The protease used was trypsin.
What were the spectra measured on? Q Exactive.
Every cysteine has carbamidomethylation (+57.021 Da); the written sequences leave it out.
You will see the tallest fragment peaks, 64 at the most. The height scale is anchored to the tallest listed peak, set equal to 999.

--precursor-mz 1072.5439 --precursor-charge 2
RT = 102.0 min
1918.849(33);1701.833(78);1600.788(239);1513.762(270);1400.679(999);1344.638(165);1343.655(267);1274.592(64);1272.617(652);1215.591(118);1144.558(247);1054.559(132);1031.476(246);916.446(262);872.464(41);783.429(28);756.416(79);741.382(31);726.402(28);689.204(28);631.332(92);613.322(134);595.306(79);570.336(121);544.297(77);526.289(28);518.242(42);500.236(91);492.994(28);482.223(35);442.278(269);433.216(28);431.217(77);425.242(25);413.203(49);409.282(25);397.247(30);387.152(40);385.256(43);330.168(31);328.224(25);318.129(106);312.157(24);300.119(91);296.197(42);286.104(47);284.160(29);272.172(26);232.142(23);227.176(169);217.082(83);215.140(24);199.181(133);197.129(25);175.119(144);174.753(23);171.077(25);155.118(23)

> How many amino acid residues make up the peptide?
20 residues.

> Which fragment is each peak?
175.12 y1, 197.13 internal LT-H2O, 199.18 a2, 215.14 internal LT, 217.08 internal TD, 227.18 b2, 300.12 internal TDT-H2O, 312.16 internal LTD-H2O, 318.13 internal TDT, 328.22 b3, 330.17 internal LTD, 385.26 y3, 425.24 b4-H2O, 431.22 internal LTDT, 442.28 y4, 526.29 b5-H2O, 544.30 b5, 570.34 y5, 613.32 b6-H2O, 631.33 b6, 726.40 b7-H2O, 756.42 y6, 783.43 b8-H2O, 916.45 y7, 1031.48 y8, 1144.56 y9, 1215.59 y10, 1272.62 y11, 1343.66 y12, 1400.68 y13, 1513.76 y14, 1600.79 y15, 1701.83 y16

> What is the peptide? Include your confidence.
* LLTDTSLGAGALDCWQGPLR, 99%

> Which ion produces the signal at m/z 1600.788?
You are looking at y15 at m/z 1600.788, which corresponds to the last 15 residues (SLGAGALDCWQGPLR), charge 1+.

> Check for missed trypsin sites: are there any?
Missed cleavages: none.

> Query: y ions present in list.
y1, y3, y4, y5, y6, y7, y8, y9, y10, y11, y12, y13, y14, y15 and y16.